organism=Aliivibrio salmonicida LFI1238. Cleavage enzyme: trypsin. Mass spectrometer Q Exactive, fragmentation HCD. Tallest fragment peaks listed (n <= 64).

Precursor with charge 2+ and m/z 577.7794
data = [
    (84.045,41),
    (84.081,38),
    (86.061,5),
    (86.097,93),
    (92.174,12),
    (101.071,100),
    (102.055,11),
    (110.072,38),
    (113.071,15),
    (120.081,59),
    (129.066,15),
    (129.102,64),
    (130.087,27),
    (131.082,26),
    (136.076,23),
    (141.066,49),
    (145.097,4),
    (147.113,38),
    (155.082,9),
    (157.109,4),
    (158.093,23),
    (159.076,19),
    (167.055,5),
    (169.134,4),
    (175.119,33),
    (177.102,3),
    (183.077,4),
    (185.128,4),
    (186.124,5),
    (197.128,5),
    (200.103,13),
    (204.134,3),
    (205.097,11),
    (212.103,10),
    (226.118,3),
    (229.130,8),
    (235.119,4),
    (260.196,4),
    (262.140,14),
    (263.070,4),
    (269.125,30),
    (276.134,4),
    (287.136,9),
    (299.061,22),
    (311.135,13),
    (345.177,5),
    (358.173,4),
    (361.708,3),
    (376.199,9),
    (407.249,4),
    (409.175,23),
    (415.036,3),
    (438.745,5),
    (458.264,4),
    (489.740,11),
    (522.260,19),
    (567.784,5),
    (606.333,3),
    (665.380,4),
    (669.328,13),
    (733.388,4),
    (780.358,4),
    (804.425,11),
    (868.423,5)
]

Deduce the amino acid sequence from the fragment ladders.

From precursor m/z 577.7794 and charge 2+, the neutral mass comes to 1153.544 Da.

y ions in order from the C-terminus, measured from water plus a proton (19.018):
y1 147.113: +128.095 = K
y2 262.140: +115.027 = D
y3 409.175: +147.035 = M(+15.99)
y4 522.260: +113.085 = L/I
y5 669.328: +147.068 = F
y7 868.423: +199.095 = a gap (could be A + Q, in either order)
From the last y ion to the whole peptide (MH+): 286.13 = a gap, not read here

b ions: N-terminus first, starting mass one proton (1.007):
b2 159.076: +158.069 = a gap (could be A + S, or G + T, in either order)
b3 287.136: +128.060 = Q
b4 358.173: +71.037 = A

Given the precursor mass, the b ion at 358.173 and the y ion at 669.328 break bonds that are 128.06 apart: Q

That gives [158.069]QAQFLM(ox)DK; these steps do not settle the rest. Any L could be I.

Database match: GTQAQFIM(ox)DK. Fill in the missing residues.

GT weighs 158.069, for the gap of 158.069.
The peptide's calculated mass is 1153.544 Da.

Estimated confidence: near certain
Fragment assignments: {"Imm-Q-NH3": 84.05, "Imm-K-NH3": 84.08, "Imm-L/I": 86.10, "Imm-Q": 101.07, "Imm-F": 120.08, "y1-H2O": 129.10, "y1-NH3": 130.09, "a2": 131.08, "b2-H2O": 141.07, "y1": 147.11, "b2": 159.08, "internal QA": 200.10, "y2": 262.14, "internal M(ox)D": 263.07, "b3-H2O": 269.13, "internal QF": 276.13, "b3": 287.14, "y3-CH4SO": 345.18, "b4": 358.17, "y3": 409.18, "y4-CH4SO": 458.26, "y8-H2O 2+": 489.74, "y4": 522.26, "y5": 669.33, "y6-CH4SO": 733.39, "y6-NH3": 780.36, "y7-CH4SO": 804.43, "y7": 868.42}